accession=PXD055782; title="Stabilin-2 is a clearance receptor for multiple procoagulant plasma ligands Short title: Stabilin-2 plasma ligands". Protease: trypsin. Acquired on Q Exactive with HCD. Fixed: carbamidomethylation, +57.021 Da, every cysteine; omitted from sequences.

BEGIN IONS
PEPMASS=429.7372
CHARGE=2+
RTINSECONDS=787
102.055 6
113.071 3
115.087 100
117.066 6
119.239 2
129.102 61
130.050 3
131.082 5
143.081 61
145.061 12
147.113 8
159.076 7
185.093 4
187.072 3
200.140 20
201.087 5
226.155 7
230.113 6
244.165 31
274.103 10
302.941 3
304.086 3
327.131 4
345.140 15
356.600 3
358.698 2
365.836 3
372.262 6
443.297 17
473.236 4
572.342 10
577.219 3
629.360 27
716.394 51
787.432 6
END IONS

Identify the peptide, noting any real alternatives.
#1 AASGEAKPK, 0.99

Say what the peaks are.
102.055 → E immonium
115.087 → a2
117.066 → int(SG-CO)
129.102 → y1-H2O
131.082 → int(AS-CO)
143.081 → b2
145.061 → int(SG)
147.113 → y1
159.076 → int(AS)
187.072 → int(GE)
200.140 → int(AK)
201.087 → int(EA)
226.155 → y2-H2O
230.113 → b3
244.165 → y2
274.103 → int(SGE)
345.140 → int(ASGE)
358.698 → y7(2+)
372.262 → y3
443.297 → y4
572.342 → y5
629.360 → y6
716.394 → y7
787.432 → y8

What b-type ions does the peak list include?
b2 and b3.

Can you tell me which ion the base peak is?
m/z 115.087: a2, the first 2 residues (AA), charge 1+, minus CO.